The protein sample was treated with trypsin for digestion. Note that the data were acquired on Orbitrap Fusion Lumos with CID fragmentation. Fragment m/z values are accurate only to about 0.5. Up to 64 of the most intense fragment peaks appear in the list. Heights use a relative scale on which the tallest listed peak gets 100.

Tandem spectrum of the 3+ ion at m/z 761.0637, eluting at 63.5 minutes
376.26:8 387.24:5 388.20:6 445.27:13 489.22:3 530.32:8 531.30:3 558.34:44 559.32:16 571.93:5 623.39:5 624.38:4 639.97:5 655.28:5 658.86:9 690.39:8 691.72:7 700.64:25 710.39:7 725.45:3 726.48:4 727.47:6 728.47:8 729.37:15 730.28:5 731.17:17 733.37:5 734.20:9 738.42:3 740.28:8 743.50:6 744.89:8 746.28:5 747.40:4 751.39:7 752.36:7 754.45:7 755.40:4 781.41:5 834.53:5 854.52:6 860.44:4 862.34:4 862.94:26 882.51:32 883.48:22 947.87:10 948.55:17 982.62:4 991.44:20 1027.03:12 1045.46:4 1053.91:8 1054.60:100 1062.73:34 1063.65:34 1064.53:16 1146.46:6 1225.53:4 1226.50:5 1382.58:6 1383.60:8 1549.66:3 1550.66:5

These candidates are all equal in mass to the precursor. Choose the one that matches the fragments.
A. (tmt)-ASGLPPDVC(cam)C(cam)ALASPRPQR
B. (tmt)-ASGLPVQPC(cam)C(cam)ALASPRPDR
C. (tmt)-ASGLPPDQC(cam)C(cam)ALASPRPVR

Answer B: (tmt)-ASGLPVQPC(cam)C(cam)ALASPRPDR. Series b and y, matched ions: 10 for A, 16 for B and 10 for C.

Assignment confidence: 0.99
Ions assigned:
b4	558.34
b7	882.51
y12^2+	700.64
b7 13C	883.48
y18^2+	991.44
b4 13C	559.32
b3	445.27
b16^2+ or y17^2+	947.87
a4	530.32
b18^2+	1053.91
b6	754.45
y6-NH3	710.39
b2	388.20
y12-NH3	1382.58
y6	727.47
y7-NH3	781.41
y10^2+	571.93
y5-NH3	623.39
y3	387.24
b12-H2O^2+	733.37
a6	726.48
y15^2+	862.34
y9	982.62
b6 13C	755.40